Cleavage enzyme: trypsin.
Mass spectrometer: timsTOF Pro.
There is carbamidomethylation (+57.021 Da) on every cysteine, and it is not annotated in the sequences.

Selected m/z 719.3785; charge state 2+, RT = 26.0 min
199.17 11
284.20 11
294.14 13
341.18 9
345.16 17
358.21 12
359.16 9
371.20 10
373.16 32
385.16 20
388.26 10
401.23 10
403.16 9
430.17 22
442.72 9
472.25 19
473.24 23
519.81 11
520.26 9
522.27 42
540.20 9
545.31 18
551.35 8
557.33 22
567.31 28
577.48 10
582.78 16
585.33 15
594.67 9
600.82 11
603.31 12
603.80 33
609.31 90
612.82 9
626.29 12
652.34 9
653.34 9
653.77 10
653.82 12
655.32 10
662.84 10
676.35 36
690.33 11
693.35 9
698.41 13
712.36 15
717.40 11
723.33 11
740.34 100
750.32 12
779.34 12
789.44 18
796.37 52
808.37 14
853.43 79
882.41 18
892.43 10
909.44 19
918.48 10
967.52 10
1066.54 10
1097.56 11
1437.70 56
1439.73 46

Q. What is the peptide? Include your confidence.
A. LTQELIMSLSM[+15.9949]R (confidence 99%)

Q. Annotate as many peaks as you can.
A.
internal-TQE 359.16
b4 472.25
y4 522.27
y5-CH4SO 545.31
b5-H2O 567.31
b5 585.33
y10-H2O^2+ 603.31
y10-NH3^2+ 603.80
y5 609.31
y11-H2O^2+ 653.82
y11^2+ 662.84
y6-CH4SO 676.35
b6 698.41
y6 740.34
y7-CH4SO 789.44
y7 853.43

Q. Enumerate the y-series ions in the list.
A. y4, y5, y6, y7 and y11.

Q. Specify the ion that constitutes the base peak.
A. The annotation at m/z 740.34 is y6, which stands for the last 6 residues (MSLSMR), charge 1+.

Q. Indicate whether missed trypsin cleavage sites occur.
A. Missed cleavages: none.